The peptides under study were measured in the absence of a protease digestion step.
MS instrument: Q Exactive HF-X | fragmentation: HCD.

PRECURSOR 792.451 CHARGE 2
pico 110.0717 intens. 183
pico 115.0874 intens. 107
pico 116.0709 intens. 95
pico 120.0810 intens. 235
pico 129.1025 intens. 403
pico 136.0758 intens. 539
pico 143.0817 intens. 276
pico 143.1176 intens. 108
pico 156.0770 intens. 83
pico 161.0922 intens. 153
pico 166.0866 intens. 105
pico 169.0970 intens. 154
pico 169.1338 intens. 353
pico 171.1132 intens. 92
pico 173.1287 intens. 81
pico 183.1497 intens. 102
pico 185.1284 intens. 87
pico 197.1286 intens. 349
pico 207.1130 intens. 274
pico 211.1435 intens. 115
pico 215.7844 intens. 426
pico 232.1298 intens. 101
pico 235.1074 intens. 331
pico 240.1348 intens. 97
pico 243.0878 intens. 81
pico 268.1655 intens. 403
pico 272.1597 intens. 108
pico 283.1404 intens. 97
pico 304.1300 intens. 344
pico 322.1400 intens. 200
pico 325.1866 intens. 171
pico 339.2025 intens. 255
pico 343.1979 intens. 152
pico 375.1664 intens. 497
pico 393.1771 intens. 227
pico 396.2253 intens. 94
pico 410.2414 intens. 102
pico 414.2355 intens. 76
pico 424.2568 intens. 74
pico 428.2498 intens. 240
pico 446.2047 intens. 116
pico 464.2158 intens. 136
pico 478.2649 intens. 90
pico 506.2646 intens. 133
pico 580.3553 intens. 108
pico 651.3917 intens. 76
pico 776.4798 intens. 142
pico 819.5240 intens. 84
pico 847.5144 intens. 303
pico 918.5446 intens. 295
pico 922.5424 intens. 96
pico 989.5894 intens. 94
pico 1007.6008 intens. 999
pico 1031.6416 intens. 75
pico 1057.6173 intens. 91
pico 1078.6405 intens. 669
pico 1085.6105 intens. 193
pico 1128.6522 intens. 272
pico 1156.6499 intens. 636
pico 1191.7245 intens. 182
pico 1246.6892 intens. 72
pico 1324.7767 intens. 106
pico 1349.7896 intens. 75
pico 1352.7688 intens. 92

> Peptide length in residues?
Its length is 17 residues.

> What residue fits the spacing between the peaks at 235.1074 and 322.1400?
The residue matching the gap of 87.0326 is serine (S), residue mass 87.0320.

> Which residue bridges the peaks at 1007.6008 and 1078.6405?
Gap of 71.0397 observed, consistent with residue mass 71.0371 for alanine (A).

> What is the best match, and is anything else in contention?
AYSAIAPARLAAPVAAA
Confidence: 0.99
Competing matches: none

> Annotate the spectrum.
136.0758 (Imm-Y) | 143.0817 (y2-H2O) | 143.1176 (int. VA-CO) | 161.0922 (y2) | 169.0970 (int. AP) | 169.1338 (int. PV-CO) | 171.1132 (int. VA) | 185.1284 (int. AI) | 197.1286 (int. PV) | 207.1130 (a2) | 232.1298 (y3) | 235.1074 (b2) | 240.1348 (int. APA) | 268.1655 (int. APV) | 272.1597 (int. SAI) | 304.1300 (b3-H2O) | 322.1400 (b3) | 339.2025 (int. AAPV) | 343.1979 (int. SAIA) | 375.1664 (b4-H2O) | 393.1771 (b4) | 428.2498 (y5) | 478.2649 (a5) | 506.2646 (b5) | 580.3553 (int. PARLAA) | 1007.6008 (y11) | 1057.6173 (a11) | 1078.6405 (y12) | 1085.6105 (b11) | 1128.6522 (a12) | 1156.6499 (b12) | 1191.7245 (y13) | 1324.7767 (a14) | 1349.7896 (y15) | 1352.7688 (b14)